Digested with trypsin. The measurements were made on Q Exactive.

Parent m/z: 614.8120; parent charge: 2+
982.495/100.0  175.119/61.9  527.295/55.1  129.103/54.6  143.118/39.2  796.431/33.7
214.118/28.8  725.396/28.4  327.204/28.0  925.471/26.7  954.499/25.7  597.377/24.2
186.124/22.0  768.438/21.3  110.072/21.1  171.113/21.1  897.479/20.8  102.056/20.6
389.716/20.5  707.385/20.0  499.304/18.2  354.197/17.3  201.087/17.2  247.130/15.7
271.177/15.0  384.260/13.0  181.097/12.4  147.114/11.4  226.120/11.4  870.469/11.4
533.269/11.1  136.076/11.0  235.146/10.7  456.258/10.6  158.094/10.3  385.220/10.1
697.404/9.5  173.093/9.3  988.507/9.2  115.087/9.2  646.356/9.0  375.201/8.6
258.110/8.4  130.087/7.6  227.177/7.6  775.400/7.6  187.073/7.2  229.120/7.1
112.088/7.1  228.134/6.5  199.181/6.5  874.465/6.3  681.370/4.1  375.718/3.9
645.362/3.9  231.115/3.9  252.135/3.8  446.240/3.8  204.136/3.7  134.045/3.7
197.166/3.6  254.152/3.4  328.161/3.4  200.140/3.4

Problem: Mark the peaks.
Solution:
134.045,y1
247.130,y2
385.220,b3
456.258,b4
527.295,b5
725.396,b7
796.431,b8
925.471,b9
982.495,b10
229.120,y2-H2O
707.385,b7-H2O
354.197,b7-H2O 2+
389.716,b8-H2O 2+
697.404,a7
768.438,a8
897.479,a9
954.499,a10
258.110,internal AEG
102.056,imm E
112.088,imm R-NH3

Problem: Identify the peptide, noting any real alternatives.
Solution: RVEAAPTAEGLD, probability 99%

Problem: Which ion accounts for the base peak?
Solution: The ion b10 accounts for m/z 982.495: the first 10 residues (RVEAAPTAEG), charge 1+.

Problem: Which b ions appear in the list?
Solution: b3, b4, b5, b7, b8, b9 and b10.